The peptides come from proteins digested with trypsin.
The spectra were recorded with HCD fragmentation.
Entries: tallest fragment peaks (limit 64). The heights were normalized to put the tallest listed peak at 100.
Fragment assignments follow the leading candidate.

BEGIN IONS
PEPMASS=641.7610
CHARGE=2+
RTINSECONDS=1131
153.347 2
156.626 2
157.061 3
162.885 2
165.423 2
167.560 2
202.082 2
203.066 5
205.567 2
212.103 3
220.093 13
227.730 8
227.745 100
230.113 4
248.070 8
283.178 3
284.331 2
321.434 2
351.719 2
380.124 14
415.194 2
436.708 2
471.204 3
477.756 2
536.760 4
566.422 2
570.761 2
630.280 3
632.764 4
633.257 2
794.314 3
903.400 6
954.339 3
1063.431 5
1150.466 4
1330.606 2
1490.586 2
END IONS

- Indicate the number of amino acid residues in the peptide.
  It contains 13 residues.

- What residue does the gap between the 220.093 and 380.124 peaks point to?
  The interval measures 160.031 and matches cysteine (C) with carbamidomethylation, residue mass 160.031.

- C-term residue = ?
  The residue is asparagine (N).

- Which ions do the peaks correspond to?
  [(220.093, "y2+"), (380.124, "y3+"), (794.314, "y8+"), (954.339, "y9+"), (230.113, "b3+"), (903.400, "b10+"), (1063.431, "b11+"), (1150.466, "b12+"), (202.082, "y2-H2O+"), (203.066, "y2-NH3+"), (212.103, "b3-H2O+"), (471.204, "b5-H2O+")]

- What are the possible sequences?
    AGTVC[Carbamidomethyl]SGNGVC[Carbamidomethyl]SN (confidence 99%)

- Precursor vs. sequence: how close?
  From the calculated m/z, 641.7612, an error of -0.3 ppm follows.

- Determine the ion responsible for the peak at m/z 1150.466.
  m/z 1150.466 is assigned as b12+, that is, the first 12 residues (AGTVCSGNGVCS), charge 1+.